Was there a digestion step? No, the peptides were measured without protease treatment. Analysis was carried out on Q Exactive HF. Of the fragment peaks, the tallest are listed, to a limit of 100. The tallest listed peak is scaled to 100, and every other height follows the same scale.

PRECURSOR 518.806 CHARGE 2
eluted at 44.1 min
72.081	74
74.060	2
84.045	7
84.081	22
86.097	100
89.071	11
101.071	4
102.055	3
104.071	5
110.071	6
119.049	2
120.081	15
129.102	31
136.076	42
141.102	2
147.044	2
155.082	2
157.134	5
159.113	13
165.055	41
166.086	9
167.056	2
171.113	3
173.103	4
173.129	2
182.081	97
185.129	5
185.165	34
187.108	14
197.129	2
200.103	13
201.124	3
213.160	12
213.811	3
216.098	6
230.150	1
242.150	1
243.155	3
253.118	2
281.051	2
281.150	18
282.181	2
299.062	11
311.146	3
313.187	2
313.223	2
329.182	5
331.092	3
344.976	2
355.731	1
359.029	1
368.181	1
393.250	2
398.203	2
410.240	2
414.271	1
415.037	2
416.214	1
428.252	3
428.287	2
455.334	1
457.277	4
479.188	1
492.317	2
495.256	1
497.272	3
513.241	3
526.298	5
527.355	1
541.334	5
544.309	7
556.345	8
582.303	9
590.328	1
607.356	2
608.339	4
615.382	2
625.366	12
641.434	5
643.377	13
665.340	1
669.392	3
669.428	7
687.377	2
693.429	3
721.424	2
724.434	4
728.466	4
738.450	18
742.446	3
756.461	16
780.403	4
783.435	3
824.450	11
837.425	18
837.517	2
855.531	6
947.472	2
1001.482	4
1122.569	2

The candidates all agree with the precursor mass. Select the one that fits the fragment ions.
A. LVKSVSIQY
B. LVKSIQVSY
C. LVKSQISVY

C (LVKSQISVY).

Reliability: near certain, 99%
Fragment assignments: 86.097 is immonium L/I, 182.081 is y1, 72.081 is immonium V, 136.076 is immonium Y, 185.165 is a2, 84.081 is immonium K-NH3, 738.450 is b7-H2O, 281.150 is y2, 756.461 is b7, 187.108 is int SV, 159.113 is int SV-CO, 213.160 is b2, 824.450 is y7, 556.345 is b5, 84.045 is immonium Q-NH3, 669.428 is b6, 216.098 is int SQ, 855.531 is b8, 329.182 is int SQI, 641.434 is a6, 457.277 is int KSQI, 728.466 is a7, 101.071 is immonium Q, 201.124 is int IS, 428.287 is b4, 173.129 is int IS-CO, 837.517 is b8-H2O, 416.214 is int SQIS, 368.181 is y3, 242.150 is int QI
Further peaks fit a co-eluting peptide: KAIDIQNAY, charge 2, m/z 518.28; its peaks: 253.118 is y2, 313.223 is b3, 428.252 is b4, 541.334 is b5, 669.392 is b6, 783.435 is b7